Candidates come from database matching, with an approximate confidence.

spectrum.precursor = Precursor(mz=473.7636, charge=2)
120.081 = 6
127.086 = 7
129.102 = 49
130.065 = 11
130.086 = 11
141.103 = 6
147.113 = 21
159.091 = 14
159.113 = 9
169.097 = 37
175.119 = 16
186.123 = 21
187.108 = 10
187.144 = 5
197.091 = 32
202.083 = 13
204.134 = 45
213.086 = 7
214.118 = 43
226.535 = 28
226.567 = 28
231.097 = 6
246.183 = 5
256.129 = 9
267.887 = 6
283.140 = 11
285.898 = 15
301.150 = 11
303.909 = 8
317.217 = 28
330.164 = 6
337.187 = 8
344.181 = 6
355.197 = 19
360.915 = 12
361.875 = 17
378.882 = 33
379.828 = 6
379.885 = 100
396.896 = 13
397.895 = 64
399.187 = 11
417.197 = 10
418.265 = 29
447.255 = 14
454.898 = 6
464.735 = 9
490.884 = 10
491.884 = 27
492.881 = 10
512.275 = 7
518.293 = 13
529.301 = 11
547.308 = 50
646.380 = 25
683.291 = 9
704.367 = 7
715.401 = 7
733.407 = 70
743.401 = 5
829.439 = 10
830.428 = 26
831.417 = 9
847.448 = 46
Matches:
1. VNSVETLGK [99%]
Calculated mass: 945.5131 Da
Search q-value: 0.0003
Protein: Pyruvate kinase (FOMPIDRAFT_87594, S8EID1)
Residues: 55-63
Peaks accounted for: 129.102 is y1-H2O; 130.086 is y1-NH3; 147.113 is y1; 186.123 is a2; 187.108 is y2-NH3; 197.091 is b2-NH3; 202.083 is internal NS; 204.134 is y2; 213.086 is internal ET-H2O; 214.118 is b2; 231.097 is internal ET; 283.140 is b3-H2O; 301.150 is b3; 317.217 is y3; 330.164 is internal VET; 344.181 is internal ETL; 417.197 is internal SVET; 418.265 is y4; 529.301 is y5-H2O; 547.308 is y5; 646.380 is y6; 715.401 is y7-H2O; 733.407 is y7; 829.439 is y8-H2O; 830.428 is y8-NH3; 847.448 is y8

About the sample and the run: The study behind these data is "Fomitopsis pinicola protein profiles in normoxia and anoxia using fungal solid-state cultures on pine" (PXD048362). The sample analysed here came from Fomitopsis pinicola. Shotgun proteomics compared the brown-rot fungus Fomitopsis pinicola grown in solid-state culture on pine wood under normoxia (air) and anoxia (nitrogen). The aim was to characterise the molecular changes, including wood-degrading enzymes, induced by each atmosphere. Digestion protease: trypsin. Instrument used: Orbitrap Exploris 480.